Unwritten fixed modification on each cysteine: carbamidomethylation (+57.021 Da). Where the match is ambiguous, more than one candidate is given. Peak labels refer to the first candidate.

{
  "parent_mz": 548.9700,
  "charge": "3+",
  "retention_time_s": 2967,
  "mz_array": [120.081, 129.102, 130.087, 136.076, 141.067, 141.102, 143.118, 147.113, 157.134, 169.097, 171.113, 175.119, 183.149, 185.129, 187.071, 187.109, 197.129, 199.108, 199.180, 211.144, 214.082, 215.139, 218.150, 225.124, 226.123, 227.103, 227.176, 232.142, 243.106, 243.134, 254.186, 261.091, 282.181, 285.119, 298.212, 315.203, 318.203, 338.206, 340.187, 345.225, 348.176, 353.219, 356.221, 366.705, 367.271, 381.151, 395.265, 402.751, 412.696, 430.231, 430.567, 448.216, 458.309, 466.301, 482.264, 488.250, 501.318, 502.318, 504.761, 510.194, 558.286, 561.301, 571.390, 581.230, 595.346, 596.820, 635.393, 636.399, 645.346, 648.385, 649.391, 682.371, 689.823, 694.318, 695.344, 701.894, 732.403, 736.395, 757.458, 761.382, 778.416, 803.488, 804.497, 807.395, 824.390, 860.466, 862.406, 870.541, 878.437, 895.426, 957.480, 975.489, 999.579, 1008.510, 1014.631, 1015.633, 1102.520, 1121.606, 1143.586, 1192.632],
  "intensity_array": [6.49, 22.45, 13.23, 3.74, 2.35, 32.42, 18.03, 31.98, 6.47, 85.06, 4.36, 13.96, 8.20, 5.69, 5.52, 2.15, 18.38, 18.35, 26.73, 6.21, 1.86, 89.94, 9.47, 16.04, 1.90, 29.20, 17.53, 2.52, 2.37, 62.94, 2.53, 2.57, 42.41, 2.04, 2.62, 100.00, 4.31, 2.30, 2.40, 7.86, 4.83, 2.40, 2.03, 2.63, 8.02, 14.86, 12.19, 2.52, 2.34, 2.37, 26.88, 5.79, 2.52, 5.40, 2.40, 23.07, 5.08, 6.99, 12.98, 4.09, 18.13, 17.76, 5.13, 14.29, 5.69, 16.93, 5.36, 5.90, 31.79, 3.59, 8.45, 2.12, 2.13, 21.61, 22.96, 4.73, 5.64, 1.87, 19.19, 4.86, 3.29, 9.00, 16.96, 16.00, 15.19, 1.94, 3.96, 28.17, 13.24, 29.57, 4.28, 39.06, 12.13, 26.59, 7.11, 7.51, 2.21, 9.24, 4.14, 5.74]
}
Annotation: y1 (147.113), y2 (218.150), y3 (315.203), y4 (430.231), y6 (558.286), y7 (695.344), y7 2+ (348.176), y8 (824.390), y8 2+ (412.696), y9 (895.426), y9 2+ (448.216), y10 (1008.510), y10 2+ (504.761), y11 (1121.606), y11 2+ (561.301), y12 (1192.632), y12 2+ (596.820), y13 2+ (645.346), y13 3+ (430.567), y14 2+ (701.894), b2 (243.134), b3 (356.221), y1-H2O (129.102), y1-NH3 (130.087), b2-H2O (225.124), b3-H2O (338.206), a2 (215.139), int(PA-CO) (141.102), int(AI-CO) (157.134), int(PA) (169.097), int(LP-CO) (183.149), int(AI) (185.129), int(AD) (187.071), int(LL-CO) (199.180), int(LP) (211.144), int(LL) (227.176), int(LPA) (282.181), int(AIL) (298.212), int(HGAD) (381.151), int(LLPA) (395.265), int(PAILA) (466.301), int(PAILAE) (595.346)
Best hit: ELLPAILAEHGADPAK
Assignment confidence: 0.99
PTMs: none; Formula: C74H121N19O23; Calculated monoisotopic mass: 1643.8883 Da; Error: -0.1 ppm; Explained intensity: 65%; Bonds covered: 13 of 15; From protein: Phytanoyl-CoA dioxygenase family protein (FRAAL6244, Q0RCF8); Location: 84-99; Organism: Frankia alni; Order not shown by the fragments: E1-L2, G11-A12

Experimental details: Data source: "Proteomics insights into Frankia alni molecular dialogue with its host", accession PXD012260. Sample from Frankia alni ACN14a. The sample: strain: ACN14a. For digestion, trypsin was used. Source instrument: Q Exactive.